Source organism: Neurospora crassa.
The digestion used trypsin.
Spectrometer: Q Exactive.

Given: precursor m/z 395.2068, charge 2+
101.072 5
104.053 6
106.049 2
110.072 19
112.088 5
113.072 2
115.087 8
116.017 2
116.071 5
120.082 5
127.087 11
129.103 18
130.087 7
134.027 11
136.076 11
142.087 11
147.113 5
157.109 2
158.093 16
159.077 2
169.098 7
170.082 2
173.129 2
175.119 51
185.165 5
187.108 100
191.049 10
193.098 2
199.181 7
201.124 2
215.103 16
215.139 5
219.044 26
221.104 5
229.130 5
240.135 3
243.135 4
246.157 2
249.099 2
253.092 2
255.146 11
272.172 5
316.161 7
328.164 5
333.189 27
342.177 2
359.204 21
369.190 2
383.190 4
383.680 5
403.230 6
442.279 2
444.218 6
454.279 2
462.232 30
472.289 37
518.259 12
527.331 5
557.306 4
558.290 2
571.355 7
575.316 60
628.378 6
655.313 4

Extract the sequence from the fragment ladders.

The neutral mass of the precursor (m/z 395.2068, 2+) is 788.399 Da.

y-ion ladder, read starting at the C-terminus, from H2O plus a proton (19.018):
y1 175.119: +156.101 = R
y2 246.157: +71.038 = A
y3 333.189: +87.032 = S
y4 462.232: +129.043 = E
y5 575.316: +113.084 = L/I
What is left from the last y ion to MH+: 214.09 = possibly D + V

So far the sequence reads [gap 214.09]LESAR, with masses in place of the unread parts. Mass does not tell L from I, so L stands for either.

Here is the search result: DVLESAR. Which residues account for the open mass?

- DV: calculated 214.095, observed 214.09
Its calculated mass is 788.403 Da, and the precursor gives 788.399.

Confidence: secure
Interpreted peaks: 187.108 a2, 575.316 y5, 175.119 y1, 462.232 y4, 333.189 y3, 215.103 b2, 158.093 y1-NH3, 316.161 y3-NH3, 444.218 y4-H2O, 215.139 internal-LE-CO, 112.088 imm R-NH3, 229.130 y2-NH3, 557.306 y5-H2O, 243.135 internal-LE, 246.157 y2, 157.109 y1-H2O, 159.077 internal-SA, 558.290 y5-NH3